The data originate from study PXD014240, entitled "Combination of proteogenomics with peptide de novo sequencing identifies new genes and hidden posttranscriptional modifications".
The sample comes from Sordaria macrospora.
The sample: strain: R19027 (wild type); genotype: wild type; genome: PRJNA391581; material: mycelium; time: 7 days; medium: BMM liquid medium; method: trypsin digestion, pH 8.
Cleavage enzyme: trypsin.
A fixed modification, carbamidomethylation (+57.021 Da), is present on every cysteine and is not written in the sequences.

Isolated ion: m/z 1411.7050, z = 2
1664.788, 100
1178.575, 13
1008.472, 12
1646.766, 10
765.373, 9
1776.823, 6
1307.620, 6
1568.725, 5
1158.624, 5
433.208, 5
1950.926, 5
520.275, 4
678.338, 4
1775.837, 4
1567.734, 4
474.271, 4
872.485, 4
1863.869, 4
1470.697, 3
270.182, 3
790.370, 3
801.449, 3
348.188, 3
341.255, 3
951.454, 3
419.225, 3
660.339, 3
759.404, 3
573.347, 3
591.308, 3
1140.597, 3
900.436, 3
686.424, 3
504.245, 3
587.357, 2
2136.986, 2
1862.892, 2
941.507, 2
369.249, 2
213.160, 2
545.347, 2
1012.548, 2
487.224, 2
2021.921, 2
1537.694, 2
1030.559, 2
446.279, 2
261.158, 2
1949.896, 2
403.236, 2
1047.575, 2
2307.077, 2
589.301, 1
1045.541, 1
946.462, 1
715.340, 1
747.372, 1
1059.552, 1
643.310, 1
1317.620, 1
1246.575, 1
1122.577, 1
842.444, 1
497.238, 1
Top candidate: IVGVFGLDASAQPPYEGLGWSSATASNK, confident, 99%
Modifications: none; Elemental formula: C127H192N32O41; Explained intensity: 83%; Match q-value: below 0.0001; From protein: cysteine--tRNA ligase (SMACR_03362, A0A8S8ZV43); Precursor neutral mass: 2821.395 Da; Stretches of unproven order: I1-V2, G17-L18, N27-K28
Ions assigned:
261.16 y2 +NK
348.19 y3 +S
419.23 y4 +A
520.28 y5 +T
591.31 y6 +A
678.34 y7 +S
765.37 y8 +S
951.45 y9 +W
1008.47 y10 +G
1178.58 y12 +GL
1307.62 y13 +E
1470.70 y14 +Y
1567.73 y15 +P
1664.79 y16 +P
1863.87 y18 +AQ
1950.93 y19 +S
2136.99 y21 +DA
2307.08 y23 +GL
213.16 b2 +IV
270.18 b3 +G
369.25 b4 +V
573.35 b6 +FG
686.42 b7 +L
801.45 b8 +D
872.49 b9 +A
1030.56 b11 +SA
1158.62 b12 +Q
660.34 y7-18
747.37 y8-18
1646.77 y16-18
1775.84 y17-17
941.51 b10-18
1012.55 b11-18
1140.60 b12-18
341.26 a4
545.35 a6
403.24 int(VGVF)
433.21 int(FGLD)
1568.73 y15 isotope